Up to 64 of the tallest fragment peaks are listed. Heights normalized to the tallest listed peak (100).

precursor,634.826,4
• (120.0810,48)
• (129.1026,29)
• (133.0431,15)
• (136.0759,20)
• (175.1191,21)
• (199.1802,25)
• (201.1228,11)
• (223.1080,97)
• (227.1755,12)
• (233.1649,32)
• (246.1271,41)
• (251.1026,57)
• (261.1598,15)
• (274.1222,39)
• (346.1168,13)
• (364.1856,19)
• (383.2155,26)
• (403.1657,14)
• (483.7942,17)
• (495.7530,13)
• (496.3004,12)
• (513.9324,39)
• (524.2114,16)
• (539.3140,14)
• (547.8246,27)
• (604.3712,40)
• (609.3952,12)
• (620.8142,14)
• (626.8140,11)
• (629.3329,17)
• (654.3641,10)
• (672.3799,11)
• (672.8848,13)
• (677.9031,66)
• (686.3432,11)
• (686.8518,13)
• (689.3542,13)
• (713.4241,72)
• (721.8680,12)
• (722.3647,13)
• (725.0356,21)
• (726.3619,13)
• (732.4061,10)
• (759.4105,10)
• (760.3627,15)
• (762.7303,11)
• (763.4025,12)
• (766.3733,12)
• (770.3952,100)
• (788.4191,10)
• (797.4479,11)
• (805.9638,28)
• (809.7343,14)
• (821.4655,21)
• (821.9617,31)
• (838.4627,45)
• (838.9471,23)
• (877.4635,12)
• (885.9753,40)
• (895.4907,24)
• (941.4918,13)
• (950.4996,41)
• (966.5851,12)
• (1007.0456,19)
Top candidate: SYIC[+57.0215]IEC[+57.0215]GQAFIQKTQLIAHR, 99%
Chemical formula: C111H178N32O32S2
Calculated monoisotopic mass: 2535.2726 Da
Share of listed intensity explained: 64%
Measured neutral mass: 2535.275 Da
Residues whose order the peaks leave open: S1-Y2, G8-Q9, K14-Q16, A19-H20
Assignments:
223.1080	a2
713.4241	y12^2
677.9031	y11^2
251.1026	b2
120.0810	F immonium
246.1271	internal IC[+57.0215]-CO
950.4996	y16^2
885.9753	y15^2
604.3712	y10^2
274.1222	internal IC[+57.0215]
233.1649	internal FI-CO
805.9638	y14^2
547.8246	y9^2
383.2155	y3
199.1802	internal LI-CO
725.0356	y18^3
821.4655	y7-NH3
175.1191	y1
136.0759	Y immonium
364.1856	b3
1007.0456	y17^2
483.7942	y8^2
524.2114	b4
261.1598	internal FI
133.0431	C(cam) immonium
403.1657	internal C[+57.0215]IE
539.3140	y9-NH3^2
941.4918	y16-H2O^2
346.1168	internal C[+57.0215]GQ
877.4635	y15-NH3^2
609.3952	y5
496.3004	y4
227.1755	internal LI
966.5851	y8
797.4479	y14-NH3^2
762.7303	y19^3

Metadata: Conditions of this sample: run type: standard. Tandem mass spectra were obtained by HCD. Origin: chemical peptide synthesis.